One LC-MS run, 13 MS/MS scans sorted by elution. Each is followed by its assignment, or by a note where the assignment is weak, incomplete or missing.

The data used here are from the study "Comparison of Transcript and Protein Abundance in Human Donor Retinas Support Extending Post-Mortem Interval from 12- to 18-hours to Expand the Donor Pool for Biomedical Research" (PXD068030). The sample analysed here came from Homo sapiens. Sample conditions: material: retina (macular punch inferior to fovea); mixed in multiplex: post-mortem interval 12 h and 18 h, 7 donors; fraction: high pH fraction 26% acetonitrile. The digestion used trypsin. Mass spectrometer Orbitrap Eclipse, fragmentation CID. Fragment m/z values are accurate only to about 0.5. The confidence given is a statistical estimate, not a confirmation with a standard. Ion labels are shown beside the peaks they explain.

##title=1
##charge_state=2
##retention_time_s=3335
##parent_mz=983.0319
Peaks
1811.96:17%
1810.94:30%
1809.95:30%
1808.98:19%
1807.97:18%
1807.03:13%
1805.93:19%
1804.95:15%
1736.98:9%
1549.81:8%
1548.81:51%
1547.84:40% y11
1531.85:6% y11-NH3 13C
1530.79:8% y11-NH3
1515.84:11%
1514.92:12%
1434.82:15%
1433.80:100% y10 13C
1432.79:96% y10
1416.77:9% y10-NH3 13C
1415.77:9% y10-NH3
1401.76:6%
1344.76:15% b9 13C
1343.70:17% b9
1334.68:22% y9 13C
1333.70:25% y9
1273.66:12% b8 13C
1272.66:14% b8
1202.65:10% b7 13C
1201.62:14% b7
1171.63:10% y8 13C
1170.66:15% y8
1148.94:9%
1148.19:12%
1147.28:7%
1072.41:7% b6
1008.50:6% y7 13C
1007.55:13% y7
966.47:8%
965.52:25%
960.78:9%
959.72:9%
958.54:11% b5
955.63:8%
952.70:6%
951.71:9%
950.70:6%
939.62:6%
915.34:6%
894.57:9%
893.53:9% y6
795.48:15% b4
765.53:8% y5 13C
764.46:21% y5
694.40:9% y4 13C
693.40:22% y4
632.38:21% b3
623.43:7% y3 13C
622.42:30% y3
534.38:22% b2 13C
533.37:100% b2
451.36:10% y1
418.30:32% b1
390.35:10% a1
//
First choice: (tmtpro)-IN(deam)VYYNEAAGNK(tmtpro)
Posterior probability: 0.99
Formula: C76[13C]14H139N17[15N]4O27 | Mass error: -0.4 ppm | Precursor neutral mass: 1964.049 Da | Residues whose order the peaks leave open: G10-N11

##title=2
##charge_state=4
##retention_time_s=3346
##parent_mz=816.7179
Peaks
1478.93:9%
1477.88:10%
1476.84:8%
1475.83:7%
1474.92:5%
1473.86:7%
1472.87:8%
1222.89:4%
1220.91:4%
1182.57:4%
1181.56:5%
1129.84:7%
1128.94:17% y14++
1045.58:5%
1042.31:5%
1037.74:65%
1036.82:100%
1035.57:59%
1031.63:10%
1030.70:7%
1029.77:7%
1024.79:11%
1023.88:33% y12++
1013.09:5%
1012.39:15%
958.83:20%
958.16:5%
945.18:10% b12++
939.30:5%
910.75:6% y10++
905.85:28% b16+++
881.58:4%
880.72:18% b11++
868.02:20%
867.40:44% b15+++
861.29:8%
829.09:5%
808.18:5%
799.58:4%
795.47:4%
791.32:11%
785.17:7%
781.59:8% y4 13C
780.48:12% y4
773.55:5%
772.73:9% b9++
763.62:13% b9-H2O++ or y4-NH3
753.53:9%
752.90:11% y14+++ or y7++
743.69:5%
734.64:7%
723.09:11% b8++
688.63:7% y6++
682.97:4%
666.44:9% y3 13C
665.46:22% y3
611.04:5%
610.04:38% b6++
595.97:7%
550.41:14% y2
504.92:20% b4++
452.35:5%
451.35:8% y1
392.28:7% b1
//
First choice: (tmtpro)-SPSK(tmtpro)PLPEVTDEYK(tmtpro)N(deam)DVK(tmtpro)
Posterior probability: 0.98
Formula: C122[13C]28H243N25[15N]8O45 | Mass error: -0.6 ppm | Precursor neutral mass: 3262.842 Da | Residues whose order the peaks leave open: P2-K4, P5-L6, P7-E8, T10-D11, Y13-K14

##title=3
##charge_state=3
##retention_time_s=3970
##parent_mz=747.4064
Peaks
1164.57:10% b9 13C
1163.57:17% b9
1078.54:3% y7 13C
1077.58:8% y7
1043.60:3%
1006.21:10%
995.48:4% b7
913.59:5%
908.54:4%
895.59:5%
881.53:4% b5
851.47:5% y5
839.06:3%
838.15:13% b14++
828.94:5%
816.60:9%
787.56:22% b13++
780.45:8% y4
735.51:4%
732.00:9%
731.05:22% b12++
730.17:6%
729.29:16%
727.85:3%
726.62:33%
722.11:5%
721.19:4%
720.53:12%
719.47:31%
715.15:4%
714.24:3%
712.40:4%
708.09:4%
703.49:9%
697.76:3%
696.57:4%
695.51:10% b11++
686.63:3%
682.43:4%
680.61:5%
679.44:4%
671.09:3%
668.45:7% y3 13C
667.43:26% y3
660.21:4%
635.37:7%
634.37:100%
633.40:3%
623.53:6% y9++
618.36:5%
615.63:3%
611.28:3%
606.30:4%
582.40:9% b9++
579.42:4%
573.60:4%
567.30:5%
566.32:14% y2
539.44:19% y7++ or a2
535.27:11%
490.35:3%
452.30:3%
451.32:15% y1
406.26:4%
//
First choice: (tmtpro)-FN(deam)ISNGGPAPEAITDK(tmtpro)
Posterior probability: 0.50
Could also be: (tmtpro)-FNISN(deam)GGPAPEAITDK(tmtpro) (0.45)
Precursor neutral mass: 2239.197 Da

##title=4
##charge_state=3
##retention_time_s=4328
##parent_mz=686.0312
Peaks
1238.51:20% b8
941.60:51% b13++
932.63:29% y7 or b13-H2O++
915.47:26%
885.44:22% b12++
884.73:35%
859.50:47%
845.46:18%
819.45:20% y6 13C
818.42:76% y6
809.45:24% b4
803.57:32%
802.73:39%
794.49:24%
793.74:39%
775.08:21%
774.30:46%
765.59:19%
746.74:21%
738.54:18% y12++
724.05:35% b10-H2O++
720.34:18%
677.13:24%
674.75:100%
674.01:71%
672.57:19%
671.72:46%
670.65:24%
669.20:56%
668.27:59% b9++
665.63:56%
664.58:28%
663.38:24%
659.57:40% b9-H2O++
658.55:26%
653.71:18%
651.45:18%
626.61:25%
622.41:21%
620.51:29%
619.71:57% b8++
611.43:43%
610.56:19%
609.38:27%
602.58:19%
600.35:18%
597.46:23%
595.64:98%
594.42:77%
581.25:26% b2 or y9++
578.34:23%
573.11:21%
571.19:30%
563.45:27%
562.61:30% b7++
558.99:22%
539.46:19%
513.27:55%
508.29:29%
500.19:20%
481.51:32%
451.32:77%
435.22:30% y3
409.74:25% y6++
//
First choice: (tmtpro)-IYIDSNNNPER(cit)FLR
Posterior probability: 0.90
Formula: C85[13C]7H143N23[15N]2O28 | Mass error: +0.4 ppm | Precursor neutral mass: 2055.072 Da | Residues whose order the peaks leave open: I1-Y2, I3-D4, S5-N7, E10-R11

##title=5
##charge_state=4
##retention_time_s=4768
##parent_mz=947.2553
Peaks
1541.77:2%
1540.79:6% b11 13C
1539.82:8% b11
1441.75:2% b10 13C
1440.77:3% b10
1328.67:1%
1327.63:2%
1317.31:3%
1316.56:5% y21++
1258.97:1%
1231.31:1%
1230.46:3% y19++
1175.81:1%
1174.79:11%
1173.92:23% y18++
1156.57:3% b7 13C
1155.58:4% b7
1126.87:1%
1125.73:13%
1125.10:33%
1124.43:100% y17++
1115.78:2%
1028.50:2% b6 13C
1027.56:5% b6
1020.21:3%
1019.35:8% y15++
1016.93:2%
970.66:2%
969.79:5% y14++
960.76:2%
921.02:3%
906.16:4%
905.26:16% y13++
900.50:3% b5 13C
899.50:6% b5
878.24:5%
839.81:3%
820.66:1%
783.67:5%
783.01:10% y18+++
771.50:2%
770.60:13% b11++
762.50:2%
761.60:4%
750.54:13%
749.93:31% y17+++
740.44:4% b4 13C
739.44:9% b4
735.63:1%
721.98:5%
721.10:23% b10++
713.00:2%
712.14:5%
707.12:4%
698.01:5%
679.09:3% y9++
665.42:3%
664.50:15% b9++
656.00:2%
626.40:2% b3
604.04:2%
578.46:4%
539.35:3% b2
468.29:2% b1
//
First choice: (tmtpro)-YASIC(cam)QQN(deam)GIVPIVEPEILPDGDHDLK(tmtpro)R
Posterior probability: 0.90
Formula: C155[13C]14H271N39[15N]4O52S | Mass error: -0.9 ppm | Precursor neutral mass: 3784.992 Da | Residues whose order the peaks leave open: N8-G9, P12-I13, P16-L19, P20-R28

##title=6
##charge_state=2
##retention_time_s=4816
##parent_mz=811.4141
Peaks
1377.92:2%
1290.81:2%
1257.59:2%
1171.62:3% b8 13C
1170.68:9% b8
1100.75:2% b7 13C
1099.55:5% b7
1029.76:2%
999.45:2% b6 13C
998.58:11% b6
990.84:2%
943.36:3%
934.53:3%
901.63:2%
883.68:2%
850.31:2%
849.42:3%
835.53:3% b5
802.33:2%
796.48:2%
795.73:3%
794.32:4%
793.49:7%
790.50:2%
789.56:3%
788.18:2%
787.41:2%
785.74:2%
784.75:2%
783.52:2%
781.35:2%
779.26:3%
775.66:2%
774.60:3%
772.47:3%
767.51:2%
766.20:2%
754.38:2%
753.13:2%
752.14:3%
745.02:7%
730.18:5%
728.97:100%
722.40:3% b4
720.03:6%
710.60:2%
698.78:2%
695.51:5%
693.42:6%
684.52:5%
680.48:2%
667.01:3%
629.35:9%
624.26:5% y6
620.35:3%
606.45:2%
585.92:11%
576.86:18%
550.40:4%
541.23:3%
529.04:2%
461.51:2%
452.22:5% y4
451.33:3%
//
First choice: (tmtpro)-NATMLYTASQAF
Posterior probability: 0.90
Formula: C66[13C]7H113N15[15N]2O22S | Mass error: -0.4 ppm | Precursor neutral mass: 1620.814 Da | Residues whose order the peaks leave open: N1-M4, S9-F12

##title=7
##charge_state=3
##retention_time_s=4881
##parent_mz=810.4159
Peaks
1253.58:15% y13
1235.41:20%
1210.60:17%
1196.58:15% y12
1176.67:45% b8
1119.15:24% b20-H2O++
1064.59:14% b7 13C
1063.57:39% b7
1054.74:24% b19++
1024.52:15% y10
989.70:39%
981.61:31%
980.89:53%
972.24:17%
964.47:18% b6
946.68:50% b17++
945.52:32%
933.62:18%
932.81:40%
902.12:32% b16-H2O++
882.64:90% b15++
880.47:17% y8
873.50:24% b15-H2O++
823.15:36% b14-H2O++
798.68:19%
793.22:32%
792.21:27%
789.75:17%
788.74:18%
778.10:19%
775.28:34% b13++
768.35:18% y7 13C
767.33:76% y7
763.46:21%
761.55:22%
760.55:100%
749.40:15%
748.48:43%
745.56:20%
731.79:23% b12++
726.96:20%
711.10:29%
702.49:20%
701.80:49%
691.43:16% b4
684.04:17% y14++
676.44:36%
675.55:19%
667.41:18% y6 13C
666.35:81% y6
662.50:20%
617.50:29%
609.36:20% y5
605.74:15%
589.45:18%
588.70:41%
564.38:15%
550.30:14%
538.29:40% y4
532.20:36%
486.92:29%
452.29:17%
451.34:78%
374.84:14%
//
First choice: (tmtpro)-GITN(deam)LC(cam)VIGGDGSLTGADTFR
Posterior probability: 0.95
Formula: C97[13C]7H170N26[15N]2O36S | Mass error: +1.2 ppm | Precursor neutral mass: 2428.226 Da | Residues whose order the peaks leave open: G1-N4, L5-C6, G10-D11, D18-T19, F20-R21

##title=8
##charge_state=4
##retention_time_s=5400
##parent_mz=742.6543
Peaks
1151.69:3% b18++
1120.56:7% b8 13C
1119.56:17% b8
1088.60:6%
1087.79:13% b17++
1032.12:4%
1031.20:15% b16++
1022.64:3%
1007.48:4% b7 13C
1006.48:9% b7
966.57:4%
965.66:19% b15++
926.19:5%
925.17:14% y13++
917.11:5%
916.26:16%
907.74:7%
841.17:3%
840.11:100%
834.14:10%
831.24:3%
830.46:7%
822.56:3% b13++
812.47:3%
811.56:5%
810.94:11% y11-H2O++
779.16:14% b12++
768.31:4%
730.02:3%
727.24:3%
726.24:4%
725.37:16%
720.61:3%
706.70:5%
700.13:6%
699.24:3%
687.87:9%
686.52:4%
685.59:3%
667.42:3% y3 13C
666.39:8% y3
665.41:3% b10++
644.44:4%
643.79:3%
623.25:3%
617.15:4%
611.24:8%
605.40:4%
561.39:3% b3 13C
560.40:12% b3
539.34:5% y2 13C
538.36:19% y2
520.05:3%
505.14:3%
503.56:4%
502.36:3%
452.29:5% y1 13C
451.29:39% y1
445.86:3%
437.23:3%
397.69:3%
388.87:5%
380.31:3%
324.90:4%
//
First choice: (tmtpro)-GVVDSEDLPLNISR(cit)EMLQQSK(tmtpro)
Posterior probability: 0.85
Could also be: (tmtpro)-GVVDSEDLPLN(deam)ISREMLQQSK(tmtpro) (0.10)
Formula: C115[13C]14H217N29[15N]4O43S | Mass error: +0.0 ppm | Precursor neutral mass: 2966.588 Da | Residues whose order the peaks leave open: G1-V3, D4-D7, P9-L10, N11-I12, R14-E15

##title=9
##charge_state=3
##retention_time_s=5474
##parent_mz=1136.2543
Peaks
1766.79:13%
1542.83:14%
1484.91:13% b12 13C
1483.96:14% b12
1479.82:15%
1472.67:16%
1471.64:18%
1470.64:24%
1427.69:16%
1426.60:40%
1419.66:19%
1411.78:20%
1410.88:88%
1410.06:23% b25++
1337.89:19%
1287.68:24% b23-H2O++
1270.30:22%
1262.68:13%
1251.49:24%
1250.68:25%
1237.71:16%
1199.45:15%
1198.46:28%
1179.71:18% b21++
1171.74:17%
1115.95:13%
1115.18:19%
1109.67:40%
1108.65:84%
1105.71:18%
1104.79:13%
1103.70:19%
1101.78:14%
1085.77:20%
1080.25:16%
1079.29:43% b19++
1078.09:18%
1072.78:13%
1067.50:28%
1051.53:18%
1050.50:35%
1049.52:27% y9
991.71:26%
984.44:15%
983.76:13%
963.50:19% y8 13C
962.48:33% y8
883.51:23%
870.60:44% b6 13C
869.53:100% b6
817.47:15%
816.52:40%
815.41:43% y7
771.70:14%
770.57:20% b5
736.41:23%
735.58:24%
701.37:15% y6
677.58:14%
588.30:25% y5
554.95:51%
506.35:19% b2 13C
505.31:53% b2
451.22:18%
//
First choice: (tmtpro)-TVPPAVPGVTFLSGGQSEEEASFNLNAIN(deam)R
Posterior probability: 0.50
Could also be: (tmtpro)-TVPPAVPGVTFLSGGQSEEEASFNLN(deam)AINR (0.35)
Precursor neutral mass: 3405.741 Da

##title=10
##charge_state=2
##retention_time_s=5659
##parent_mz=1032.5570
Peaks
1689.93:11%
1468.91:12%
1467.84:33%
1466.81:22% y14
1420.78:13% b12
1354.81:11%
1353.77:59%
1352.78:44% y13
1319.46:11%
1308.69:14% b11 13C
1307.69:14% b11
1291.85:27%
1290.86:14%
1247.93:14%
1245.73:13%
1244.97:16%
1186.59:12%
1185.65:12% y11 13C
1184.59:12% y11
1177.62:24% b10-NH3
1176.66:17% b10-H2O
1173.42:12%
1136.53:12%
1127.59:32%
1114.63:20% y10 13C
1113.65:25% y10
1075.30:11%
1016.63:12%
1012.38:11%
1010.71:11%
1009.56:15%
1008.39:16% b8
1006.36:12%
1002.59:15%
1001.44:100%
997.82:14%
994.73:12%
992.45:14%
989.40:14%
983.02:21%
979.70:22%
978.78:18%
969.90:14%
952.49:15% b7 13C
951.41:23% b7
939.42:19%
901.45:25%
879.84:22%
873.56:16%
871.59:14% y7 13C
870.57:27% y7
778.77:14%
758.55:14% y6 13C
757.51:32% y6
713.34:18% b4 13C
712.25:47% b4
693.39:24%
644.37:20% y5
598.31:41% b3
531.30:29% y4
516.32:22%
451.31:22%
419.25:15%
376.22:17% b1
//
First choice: (tmtpro)-AC(triox)ANPAAGSVILLENLR
Posterior probability: 0.85
Formula: C81[13C]7H151N23[15N]2O29S | Mass error: -0.5 ppm | Precursor neutral mass: 2063.099 Da | Residues whose order the peaks leave open: C2-A3, P5-A6, S9-V10, E14-R17

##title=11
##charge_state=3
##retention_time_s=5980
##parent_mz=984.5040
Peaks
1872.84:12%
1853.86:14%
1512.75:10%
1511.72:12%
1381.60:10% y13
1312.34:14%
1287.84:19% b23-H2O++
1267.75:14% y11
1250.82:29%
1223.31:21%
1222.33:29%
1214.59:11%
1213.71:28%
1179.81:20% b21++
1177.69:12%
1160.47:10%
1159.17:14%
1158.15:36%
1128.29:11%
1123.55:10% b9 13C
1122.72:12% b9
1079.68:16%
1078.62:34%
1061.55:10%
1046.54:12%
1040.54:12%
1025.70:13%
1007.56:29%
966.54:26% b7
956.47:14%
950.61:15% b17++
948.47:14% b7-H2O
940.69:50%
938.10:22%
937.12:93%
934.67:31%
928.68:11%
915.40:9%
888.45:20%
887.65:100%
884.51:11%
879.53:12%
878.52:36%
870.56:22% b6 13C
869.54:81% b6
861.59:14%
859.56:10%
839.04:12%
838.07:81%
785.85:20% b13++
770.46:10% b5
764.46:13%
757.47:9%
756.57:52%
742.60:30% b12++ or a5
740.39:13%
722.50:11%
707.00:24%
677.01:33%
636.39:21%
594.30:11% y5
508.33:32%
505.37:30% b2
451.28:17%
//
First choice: (tmtpro)-TVPPAVPGVTFLSGGQSEEEASFNLN
Posterior probability: 0.90
Could also be: (tmtpro)-SLDWNAEYEVYVVAENQQGK(tmtpro) isolated at M+1 (0.05)
Formula: C125[13C]7H204N30[15N]2O44 | Mass error: +0.6 ppm | Precursor neutral mass: 2950.490 Da | Residues whose order the peaks leave open: T1-V2, P3-A5, G8-V9, T10-S13, Q16-S17, E18-A21, S22-N26

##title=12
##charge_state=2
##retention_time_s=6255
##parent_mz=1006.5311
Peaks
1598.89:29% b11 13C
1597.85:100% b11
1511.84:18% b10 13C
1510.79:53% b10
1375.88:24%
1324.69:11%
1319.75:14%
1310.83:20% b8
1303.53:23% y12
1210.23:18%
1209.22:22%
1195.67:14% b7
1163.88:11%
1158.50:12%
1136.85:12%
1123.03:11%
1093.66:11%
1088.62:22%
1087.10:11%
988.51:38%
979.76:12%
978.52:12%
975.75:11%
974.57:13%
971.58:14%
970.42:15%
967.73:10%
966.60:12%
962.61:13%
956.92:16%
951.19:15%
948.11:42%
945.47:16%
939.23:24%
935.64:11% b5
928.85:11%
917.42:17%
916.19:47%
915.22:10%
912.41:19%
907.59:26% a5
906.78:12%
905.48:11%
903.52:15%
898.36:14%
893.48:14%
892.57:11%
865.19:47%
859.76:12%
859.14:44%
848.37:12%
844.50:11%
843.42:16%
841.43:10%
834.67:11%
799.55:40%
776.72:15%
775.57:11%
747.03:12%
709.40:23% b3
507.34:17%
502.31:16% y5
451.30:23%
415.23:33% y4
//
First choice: (tmtpro)-LQYPELFDSLSPEAV
Posterior probability: 0.85
Formula: C87[13C]7H143N17[15N]2O29 | Mass error: +0.1 ppm | Precursor neutral mass: 2011.048 Da | Residues whose order the peaks leave open: L1-Y3, P4-E5, L6-F7, S9-L10, P12-V15

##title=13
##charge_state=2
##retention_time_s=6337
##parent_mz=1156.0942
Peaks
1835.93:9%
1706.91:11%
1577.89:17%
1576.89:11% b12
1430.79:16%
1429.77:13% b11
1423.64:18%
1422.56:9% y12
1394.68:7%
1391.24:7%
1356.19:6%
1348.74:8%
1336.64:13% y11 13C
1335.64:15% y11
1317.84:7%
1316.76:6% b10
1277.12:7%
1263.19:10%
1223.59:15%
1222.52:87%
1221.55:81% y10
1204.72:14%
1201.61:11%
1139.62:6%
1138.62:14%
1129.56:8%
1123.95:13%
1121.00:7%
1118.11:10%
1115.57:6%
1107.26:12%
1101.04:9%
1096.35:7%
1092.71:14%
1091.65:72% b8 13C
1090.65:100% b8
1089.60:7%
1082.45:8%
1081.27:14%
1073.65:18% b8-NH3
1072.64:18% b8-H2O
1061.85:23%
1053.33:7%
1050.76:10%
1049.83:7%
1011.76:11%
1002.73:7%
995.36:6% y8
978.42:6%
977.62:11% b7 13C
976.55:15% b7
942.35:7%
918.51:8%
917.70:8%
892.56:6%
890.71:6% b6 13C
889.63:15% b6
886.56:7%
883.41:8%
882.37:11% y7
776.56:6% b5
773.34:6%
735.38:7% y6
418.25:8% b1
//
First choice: (tmtpro)-IVASTLSNPELFEEWTGN
Posterior probability: 0.90
Formula: C98[13C]7H160N22[15N]2O34 | Mass error: +1.5 ppm | Precursor neutral mass: 2310.174 Da | Residues whose order the peaks leave open: V2-T5, P9-E10, E13-N18